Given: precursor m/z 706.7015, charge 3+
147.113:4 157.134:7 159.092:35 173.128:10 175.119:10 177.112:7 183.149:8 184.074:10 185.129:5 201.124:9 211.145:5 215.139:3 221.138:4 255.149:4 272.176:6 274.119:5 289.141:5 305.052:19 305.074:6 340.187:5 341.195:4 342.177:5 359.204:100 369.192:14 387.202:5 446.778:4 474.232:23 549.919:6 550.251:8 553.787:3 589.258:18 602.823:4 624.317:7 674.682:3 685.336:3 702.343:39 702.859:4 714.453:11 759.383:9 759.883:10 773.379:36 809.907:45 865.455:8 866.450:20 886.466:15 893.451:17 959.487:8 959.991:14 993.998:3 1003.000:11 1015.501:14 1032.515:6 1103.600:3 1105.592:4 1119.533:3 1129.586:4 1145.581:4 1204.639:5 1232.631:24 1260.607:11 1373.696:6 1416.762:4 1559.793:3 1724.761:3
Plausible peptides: unidentified
Neutral mass: 2117.083 Da

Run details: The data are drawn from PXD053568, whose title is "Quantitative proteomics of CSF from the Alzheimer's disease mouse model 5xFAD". The sample was prepared from Mus musculus. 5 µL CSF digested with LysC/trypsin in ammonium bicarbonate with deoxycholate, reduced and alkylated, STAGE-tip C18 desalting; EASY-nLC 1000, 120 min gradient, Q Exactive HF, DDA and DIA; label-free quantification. Conditions of this sample: material: cerebrospinal fluid. Protein cleavage by trypsin. Measured on Q Exactive HF (HCD).